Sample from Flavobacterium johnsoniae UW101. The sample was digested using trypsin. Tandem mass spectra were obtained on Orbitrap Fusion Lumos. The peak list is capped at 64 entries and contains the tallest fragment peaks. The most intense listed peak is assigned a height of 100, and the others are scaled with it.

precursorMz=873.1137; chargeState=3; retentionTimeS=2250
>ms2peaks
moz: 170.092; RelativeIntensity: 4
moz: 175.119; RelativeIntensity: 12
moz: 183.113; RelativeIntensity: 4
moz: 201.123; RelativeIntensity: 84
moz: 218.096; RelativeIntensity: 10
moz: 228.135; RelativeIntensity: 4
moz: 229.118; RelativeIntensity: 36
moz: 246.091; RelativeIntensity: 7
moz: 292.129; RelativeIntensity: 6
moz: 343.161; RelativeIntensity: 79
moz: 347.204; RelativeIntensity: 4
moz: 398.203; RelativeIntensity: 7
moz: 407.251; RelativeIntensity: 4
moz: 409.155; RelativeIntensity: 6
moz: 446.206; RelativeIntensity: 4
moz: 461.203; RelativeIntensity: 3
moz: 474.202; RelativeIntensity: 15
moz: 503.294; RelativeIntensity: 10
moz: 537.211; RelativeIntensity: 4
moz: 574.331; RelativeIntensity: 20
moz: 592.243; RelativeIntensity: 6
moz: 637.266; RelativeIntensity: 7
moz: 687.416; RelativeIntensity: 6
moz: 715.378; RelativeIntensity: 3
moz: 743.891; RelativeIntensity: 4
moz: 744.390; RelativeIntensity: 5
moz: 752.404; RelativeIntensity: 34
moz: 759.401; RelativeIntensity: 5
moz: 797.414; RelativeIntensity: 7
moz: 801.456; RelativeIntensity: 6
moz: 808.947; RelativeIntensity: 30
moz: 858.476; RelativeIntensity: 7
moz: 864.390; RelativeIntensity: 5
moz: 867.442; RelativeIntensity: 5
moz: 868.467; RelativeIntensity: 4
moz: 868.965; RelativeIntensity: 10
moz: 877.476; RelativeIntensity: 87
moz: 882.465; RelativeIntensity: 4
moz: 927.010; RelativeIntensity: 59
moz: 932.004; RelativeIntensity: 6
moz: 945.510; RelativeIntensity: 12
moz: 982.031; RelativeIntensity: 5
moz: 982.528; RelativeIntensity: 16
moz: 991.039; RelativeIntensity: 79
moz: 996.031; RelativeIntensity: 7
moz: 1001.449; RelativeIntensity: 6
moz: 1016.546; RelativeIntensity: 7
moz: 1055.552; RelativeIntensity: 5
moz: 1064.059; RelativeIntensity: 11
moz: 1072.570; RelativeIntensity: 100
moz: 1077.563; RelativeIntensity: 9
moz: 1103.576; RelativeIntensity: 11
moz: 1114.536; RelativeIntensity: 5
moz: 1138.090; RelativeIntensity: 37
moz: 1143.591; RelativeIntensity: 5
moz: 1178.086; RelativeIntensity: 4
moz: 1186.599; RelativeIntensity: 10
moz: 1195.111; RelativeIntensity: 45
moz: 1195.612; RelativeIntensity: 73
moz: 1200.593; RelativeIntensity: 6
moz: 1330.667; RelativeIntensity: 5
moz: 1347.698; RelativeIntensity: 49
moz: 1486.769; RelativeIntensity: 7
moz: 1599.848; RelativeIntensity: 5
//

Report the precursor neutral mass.
2616.319 Da, calculated as (m/z − 1.00728) × 3.

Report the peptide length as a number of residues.
Residues: 24.

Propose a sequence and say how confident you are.
DINMYQVHIRPFSASGNLAGVTAR (99%)

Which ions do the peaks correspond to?
y1 at 175.119, a2 at 201.123, internal NM-CO at 218.096, internal IN at 228.135, b2 at 229.118, internal NM at 246.091, internal YQ at 292.129, b3 at 343.161, y3 at 347.204, internal HIR at 407.251, internal NMY at 409.155, a4 at 446.206, b4 at 474.202, y5 at 503.294, internal NMYQ at 537.211, y6 at 574.331, b5 at 637.266, y7 at 687.416, y15-NH3 2+ at 743.891, y15-NH3 2+ isotope at 744.390, y15 2+ at 752.404, y8 at 801.456, y16 2+ at 808.947, y9 at 858.476, b7 at 864.390, precursor-NH3 3+ at 867.442, y17-H2O 2+ at 868.467, y17-NH3 2+ at 868.965, y17 2+ at 877.476, y18 2+ at 927.010, y10 at 945.510, y19-H2O 2+ at 982.031, y19-NH3 2+ at 982.528, y19 2+ at 991.039, b8 at 1001.449, y11 at 1016.546, y20-NH3 2+ at 1064.059, y20 2+ at 1072.570, y12 at 1103.576, b9 at 1114.536, y21 2+ at 1138.090, b22-NH3 2+ at 1178.086, b22 2+ at 1186.599, y22 2+ at 1195.111, y22 2+ isotope at 1195.612, y14-NH3 at 1330.667, y14 at 1347.698, y15-NH3 at 1486.769, y16-NH3 at 1599.848